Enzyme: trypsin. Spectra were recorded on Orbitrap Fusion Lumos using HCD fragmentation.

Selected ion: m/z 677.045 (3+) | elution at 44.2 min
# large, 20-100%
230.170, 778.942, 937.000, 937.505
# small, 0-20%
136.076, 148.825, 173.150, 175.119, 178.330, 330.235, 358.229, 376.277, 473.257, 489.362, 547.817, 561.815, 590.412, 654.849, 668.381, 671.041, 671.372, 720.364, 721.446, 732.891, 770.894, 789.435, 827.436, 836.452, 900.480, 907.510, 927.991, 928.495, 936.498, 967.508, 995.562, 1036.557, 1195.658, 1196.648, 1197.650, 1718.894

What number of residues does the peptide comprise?
A total of 11 residues.

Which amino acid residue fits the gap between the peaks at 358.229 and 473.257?
The gap is 115.028, which matches aspartate (D), residue mass 115.027.

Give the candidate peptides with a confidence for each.
[TMT6plex]-QDYK[TMT6plex]EGEMTLK[TMT6plex] (high, 99%)

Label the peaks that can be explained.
{"imm. Y": 136.076, "intact tag": 230.170, "a1+": 330.235, "b1+": 358.229, "y1+": 376.277, "b2+": 473.257, "y2+": 489.362, "b5++": 561.815, "y3+": 590.412, "b7++": 654.849, "parent-H2O+++": 671.041, "parent-NH3+++": 671.372, "b8++": 720.364, "y4+": 721.446, "b9++": 770.894, "y9++": 778.942, "b10++": 827.436, "y10++": 836.452, "y6+": 907.510, "y7+": 1036.557}

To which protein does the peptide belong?
Proteasome subunit alpha type-4 (PSMA4, P25789), residues 177 to 187.

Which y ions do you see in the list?
y1, y2, y3, y4, y6, y7, y9 and y10.

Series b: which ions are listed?
b1, b2, b5, b7, b8, b9 and b10.